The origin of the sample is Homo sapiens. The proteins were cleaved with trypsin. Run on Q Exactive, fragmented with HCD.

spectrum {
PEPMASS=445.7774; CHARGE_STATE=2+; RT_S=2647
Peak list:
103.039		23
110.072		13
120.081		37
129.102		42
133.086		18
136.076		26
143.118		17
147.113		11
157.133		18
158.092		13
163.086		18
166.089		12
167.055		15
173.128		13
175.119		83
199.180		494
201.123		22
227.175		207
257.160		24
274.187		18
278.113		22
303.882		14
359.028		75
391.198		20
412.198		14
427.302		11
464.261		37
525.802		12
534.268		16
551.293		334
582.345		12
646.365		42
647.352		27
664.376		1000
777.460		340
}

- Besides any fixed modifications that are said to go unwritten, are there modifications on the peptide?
  Yes - oxidation to kynurenine on W5.

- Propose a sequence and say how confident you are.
  #1 ILLSW[+3.9949]VR (good)

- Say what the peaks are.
  158.092 y1-NH3, 173.128 internal-LS-CO, 175.119 y1, 199.180 a2, 201.123 internal-LS, 227.175 b2, 257.160 y2-NH3, 274.187 y2, 278.113 internal-SW[+3.9949], 391.198 internal-LSW[+3.9949], 464.261 y3, 534.268 y4-NH3, 551.293 y4, 646.365 y5-H2O, 647.352 y5-NH3, 664.376 y5, 777.460 y6

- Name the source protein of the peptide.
  Dystrophin (DMD, P11532), residues 139 to 145 (other genes whose proteins hold it: 1).

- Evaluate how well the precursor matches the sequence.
  Compared with the calculated m/z (445.7765), the error amounts to +1.9 ppm.

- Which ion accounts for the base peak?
  m/z 664.376 is identified as y5, representing the last 5 residues (LSWVR), charge 1+.

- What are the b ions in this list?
  b2.